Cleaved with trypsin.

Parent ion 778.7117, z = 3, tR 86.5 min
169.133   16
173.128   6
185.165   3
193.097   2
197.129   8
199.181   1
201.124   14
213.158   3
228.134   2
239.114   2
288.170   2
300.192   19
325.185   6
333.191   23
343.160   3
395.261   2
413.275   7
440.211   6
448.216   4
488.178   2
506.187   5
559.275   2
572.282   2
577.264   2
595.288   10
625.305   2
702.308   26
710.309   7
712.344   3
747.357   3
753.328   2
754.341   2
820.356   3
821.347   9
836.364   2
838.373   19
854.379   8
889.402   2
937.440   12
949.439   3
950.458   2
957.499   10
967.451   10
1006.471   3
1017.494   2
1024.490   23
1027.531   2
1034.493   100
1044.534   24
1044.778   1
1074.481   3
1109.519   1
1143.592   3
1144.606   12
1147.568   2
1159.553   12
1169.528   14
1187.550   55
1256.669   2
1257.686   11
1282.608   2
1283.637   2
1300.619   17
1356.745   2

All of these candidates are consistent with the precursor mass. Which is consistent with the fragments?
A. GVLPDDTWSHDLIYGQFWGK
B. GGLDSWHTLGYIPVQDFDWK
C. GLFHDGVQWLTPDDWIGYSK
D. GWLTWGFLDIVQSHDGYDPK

Choose B, GGLDSWHTLGYIPVQDFDWK. For the b and y ions, the match counts are 0 for A, 16 for B, 0 for C and 0 for D.

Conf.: 99%
Assigned peaks: [(333.19, "y2"), (448.22, "y3"), (595.29, "y4"), (710.31, "y5"), (838.37, "y6"), (937.44, "y7"), (1034.49, "y8"), (1147.57, "y9"), (228.13, "b3"), (343.16, "b4"), (753.33, "b7"), (854.38, "b8"), (967.45, "b9"), (1024.49, "b10"), (1187.55, "b11"), (1300.62, "b12"), (820.36, "y6-H2O"), (821.35, "y6-NH3"), (836.36, "b8-H2O"), (949.44, "b9-H2O"), (1006.47, "b10-H2O"), (1169.53, "b11-H2O"), (1282.61, "b12-H2O"), (1159.55, "a11"), (169.13, "int(PV-CO)"), (197.13, "int(PV)"), (239.11, "int(HT)"), (325.19, "int(PVQ)"), (440.21, "int(PVQD)"), (506.19, "int(QDFD)"), (702.31, "int(PVQDFD)")]